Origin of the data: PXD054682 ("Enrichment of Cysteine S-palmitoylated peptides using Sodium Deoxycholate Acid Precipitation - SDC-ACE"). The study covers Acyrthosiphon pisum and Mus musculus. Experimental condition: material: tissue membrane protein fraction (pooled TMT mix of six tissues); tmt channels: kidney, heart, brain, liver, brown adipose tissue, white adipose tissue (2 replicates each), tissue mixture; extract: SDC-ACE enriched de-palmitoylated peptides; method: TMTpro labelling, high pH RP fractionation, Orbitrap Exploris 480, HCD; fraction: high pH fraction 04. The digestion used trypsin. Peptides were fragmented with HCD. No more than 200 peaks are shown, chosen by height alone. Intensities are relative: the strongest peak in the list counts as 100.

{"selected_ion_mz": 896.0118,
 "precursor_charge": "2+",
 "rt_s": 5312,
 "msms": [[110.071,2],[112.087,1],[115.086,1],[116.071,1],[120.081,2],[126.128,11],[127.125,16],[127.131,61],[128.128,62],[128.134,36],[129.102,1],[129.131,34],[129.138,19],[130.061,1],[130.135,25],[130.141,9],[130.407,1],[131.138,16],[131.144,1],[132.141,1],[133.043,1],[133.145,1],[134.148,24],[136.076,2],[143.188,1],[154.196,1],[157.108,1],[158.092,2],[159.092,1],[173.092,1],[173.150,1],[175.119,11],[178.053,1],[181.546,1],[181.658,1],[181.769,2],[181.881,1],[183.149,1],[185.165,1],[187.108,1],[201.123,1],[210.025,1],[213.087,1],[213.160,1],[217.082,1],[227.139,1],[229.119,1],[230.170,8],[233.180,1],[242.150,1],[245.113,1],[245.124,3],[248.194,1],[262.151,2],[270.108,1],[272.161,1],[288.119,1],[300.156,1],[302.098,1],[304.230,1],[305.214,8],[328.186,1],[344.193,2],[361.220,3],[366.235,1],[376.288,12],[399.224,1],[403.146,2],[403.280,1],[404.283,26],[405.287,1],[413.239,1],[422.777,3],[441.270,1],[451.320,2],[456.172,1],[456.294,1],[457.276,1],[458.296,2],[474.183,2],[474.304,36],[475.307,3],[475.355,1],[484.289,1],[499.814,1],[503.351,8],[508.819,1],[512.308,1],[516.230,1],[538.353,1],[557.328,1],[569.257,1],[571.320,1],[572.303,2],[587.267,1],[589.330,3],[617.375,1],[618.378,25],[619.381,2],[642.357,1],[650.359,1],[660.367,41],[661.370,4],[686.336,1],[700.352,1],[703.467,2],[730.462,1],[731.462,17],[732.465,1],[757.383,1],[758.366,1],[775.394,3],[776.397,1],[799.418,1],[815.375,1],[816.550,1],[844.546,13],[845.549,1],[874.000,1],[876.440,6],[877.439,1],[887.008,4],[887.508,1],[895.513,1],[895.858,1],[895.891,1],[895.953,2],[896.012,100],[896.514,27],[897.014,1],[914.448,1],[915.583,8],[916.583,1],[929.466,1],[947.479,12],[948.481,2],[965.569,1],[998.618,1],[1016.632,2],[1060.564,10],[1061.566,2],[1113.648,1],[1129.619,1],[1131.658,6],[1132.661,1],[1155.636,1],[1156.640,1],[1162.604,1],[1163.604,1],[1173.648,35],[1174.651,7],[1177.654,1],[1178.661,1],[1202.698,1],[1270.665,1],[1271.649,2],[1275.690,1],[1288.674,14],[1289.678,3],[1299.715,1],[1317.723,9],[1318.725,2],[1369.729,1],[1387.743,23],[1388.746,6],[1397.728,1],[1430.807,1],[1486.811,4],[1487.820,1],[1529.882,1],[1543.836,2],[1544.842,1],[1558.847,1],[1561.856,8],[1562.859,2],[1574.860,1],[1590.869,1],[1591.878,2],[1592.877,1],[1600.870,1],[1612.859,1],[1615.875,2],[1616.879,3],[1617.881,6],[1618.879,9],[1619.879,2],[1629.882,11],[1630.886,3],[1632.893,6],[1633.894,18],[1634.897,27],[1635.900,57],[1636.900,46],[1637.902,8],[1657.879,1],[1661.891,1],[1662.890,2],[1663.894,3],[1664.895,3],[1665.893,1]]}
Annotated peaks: immonium R-NH3 (112.087); tag reporter (126.128); tag reporter (127.125); tag reporter (127.131); tag reporter (128.128); tag reporter (128.134); tag reporter (129.131); tag reporter (129.138); tag reporter (130.135); tag reporter (130.141); tag reporter (131.138); tag reporter (131.144); tag reporter (132.141); tag reporter (133.145); tag reporter (134.148); y1-H2O (157.108); y1-NH3 (158.092); AT internal (173.092); y1 (175.119); IV-CO internal (185.165); VS internal (187.108); DL-CO internal (201.123); IV internal (213.160); TD internal (217.082); DL internal (229.119); y2-NH3 (245.124); y2 (262.151); ATD-H2O internal (270.108); ATD internal (288.119); ADI internal (300.156); DAD internal (302.098); cleaved tag (305.214); VDL internal (328.186); y3-NH3 (344.193); y3 (361.220); a1 (376.288); ADIV internal (399.224); TDAD internal (403.146); b1 (404.283); b1+i (405.287); DLLA internal (413.239); VDLL internal (441.270); y4-H2O (456.294); y4-NH3 (457.276); y4 (474.304); y4+i (475.307); a2 (475.355); b2 (503.351); y5-H2O (571.320); y5-NH3 (572.303); y5 (589.330); b3 (618.378); b3+i (619.381); y6-H2O (642.357); y6 (660.367); y6+i (661.370); a4 (703.467); b4 (731.462); b4+i (732.465); y7-H2O (757.383); y7-NH3 (758.366); y7 (775.394); y7+i (776.397); a5 (816.550); b5 (844.546); b5+i (845.549); y8 (876.440); y8+i (877.439); precursor-H2O^2 (887.008); precursor-H2O^2+i (887.508); precursor^2 (896.012); precursor^2+i (896.514); precursor^2+2i (897.014); b6 (915.583); b6+i (916.583); y9-H2O (929.466); y9 (947.479); y9+i (948.481); b7-H2O (998.618); b7 (1016.632); y10 (1060.564); y10+i (1061.566); b8-H2O (1113.648); b8 (1131.658); b8+i (1132.661); y11-H2O (1155.636); y11-H2O+i (1156.640); y11 (1173.648); y11+i (1174.651); b9 (1202.698); y12-H2O (1270.665); y12-NH3 (1271.649); y12 (1288.674); y12+i (1289.678); b10-H2O (1299.715); b10 (1317.723); b10+i (1318.725); y13-H2O (1369.729); y13 (1387.743); y13+i (1388.746); b11 (1430.807); b12 (1529.882)
First choice: [TMTpro]-VVDLLATDADIVSR
How sure: 0.99
Modifications: a TMTpro tag on the N-terminus
Formula: C72[13C]7H136N18[15N]2O26
Monoisotopic mass: 1790.0110 Da
Error: -1.1 ppm
Explained intensity: 74%
Bonds covered: 13 of 13
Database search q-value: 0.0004
Source protein: Adenylosuccinate synthetase isozyme 1 (Adss1, P28650)
Position in protein: 49-62
Taxon: Mus musculus
Observed mass: 1790.009 Da
Residues the ladder does not order: none